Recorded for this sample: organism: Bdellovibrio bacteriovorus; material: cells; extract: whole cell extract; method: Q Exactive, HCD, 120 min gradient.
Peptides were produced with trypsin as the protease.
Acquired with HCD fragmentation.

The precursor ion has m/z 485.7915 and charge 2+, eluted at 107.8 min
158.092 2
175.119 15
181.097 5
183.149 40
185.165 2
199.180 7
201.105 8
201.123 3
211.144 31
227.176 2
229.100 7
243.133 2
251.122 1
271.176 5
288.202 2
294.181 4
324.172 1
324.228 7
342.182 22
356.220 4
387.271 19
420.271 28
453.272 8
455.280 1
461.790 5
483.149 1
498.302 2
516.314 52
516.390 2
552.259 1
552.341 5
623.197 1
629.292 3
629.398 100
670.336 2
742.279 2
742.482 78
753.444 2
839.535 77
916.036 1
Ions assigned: 629.40 y5 | 742.48 y6 | 839.54 y7 | 516.31 y4 | 183.15 int PL-CO | 211.14 int PL | 420.27 y7++ | 342.18 b3 | 387.27 y3 | 175.12 y1 | 201.11 a2 | 453.27 int PLIE | 199.18 int LI-CO | 229.10 b2 | 324.23 int PLI | 552.34 int PLIEV | 271.18 y2-NH3 | 356.22 int LIE | 243.13 int IE | 227.18 int LI | 158.09 y1-NH3 | 288.20 y2 | 498.30 y4-H2O | 324.17 b3-H2O
Sequences that fit:
* MPLIEVIR [0.99]
Modified residues: none | Chemical formula: C44H79N11O11S | Mass error: +0.3 ppm | Explained intensity: 93% | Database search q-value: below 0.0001 | Neutral mass: 969.568 Da | Residues the ladder does not order: none